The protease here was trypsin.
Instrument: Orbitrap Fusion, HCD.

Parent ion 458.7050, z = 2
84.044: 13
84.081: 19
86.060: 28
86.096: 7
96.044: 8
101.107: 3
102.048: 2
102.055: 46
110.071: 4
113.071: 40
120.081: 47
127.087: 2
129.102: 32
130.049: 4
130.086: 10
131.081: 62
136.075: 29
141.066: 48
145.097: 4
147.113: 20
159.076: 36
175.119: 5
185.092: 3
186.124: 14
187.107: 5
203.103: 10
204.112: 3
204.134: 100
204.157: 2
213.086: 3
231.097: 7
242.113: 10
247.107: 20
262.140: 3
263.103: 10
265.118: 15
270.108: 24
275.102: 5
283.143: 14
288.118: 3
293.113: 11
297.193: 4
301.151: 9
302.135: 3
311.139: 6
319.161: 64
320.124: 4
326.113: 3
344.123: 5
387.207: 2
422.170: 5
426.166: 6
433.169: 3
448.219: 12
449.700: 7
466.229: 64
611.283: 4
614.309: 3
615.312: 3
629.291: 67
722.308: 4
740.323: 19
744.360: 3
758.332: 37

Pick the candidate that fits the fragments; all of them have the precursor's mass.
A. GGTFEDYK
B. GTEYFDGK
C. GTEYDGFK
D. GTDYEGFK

B: GTEYFDGK. In terms of matched b and y ions, the counts are 1 for A, 8 for B, 6 for C and 3 for D.

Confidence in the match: 99%
Labelled peaks:
84.04  imm. E-H2O
84.08  imm. K-NH3
101.11  imm. K
102.06  imm. E
120.08  imm. F
129.10  y1-H2O
130.09  y1-NH3
131.08  a2
136.08  imm. Y
141.07  b2-H2O
147.11  y1
159.08  b2
186.12  y2-H2O
187.11  y2-NH3
203.10  internal TE-CO
204.13  y2
213.09  internal TE-H2O
231.10  internal TE
263.10  internal FD
265.12  internal EY-CO
270.11  b3-H2O
275.10  internal EY-H2O
283.14  internal YF-CO
288.12  b3
293.11  internal EY
301.15  y3-H2O
302.14  y3-NH3
311.14  internal YF
319.16  y3
320.12  internal FDG
426.17  internal YFD
433.17  b4-H2O
448.22  y4-H2O
449.70  prec-H2O++
466.23  y4
611.28  y5-H2O
629.29  y5
740.32  y6-H2O
758.33  y6